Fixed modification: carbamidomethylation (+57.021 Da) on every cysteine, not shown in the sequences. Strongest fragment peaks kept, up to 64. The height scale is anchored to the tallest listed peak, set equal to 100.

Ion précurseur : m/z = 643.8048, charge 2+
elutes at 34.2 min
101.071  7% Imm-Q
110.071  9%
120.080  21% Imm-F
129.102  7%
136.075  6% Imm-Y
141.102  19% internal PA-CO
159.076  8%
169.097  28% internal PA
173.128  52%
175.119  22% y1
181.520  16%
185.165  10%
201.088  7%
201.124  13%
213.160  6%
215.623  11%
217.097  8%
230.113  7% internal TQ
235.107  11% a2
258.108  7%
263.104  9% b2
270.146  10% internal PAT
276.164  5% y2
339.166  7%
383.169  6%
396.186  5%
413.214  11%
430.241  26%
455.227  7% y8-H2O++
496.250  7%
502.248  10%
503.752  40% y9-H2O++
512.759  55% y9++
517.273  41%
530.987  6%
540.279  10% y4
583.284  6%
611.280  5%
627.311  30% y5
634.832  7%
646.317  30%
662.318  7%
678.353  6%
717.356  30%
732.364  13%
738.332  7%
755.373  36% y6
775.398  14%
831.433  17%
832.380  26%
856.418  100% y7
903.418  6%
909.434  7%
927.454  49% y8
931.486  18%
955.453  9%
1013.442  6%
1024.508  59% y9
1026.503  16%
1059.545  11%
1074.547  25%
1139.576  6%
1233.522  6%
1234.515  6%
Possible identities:
* FDPATQSYTTR 0.99
Mods: none
Theoretical neutral mass: 1285.5939 Da
Precursor mass error: +0.9 ppm
Source protein: Uncharacterized protein (TGME49_232080, S8GK56)
Neutral mass: 1285.595 Da
Residues the ladder does not order: F1-D2, Y8-T9

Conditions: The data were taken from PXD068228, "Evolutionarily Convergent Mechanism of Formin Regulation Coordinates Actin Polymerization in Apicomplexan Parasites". Source organism: Toxoplasma gondii ME49. Cleavage enzyme: trypsin. Acquisition instrument: Orbitrap Eclipse.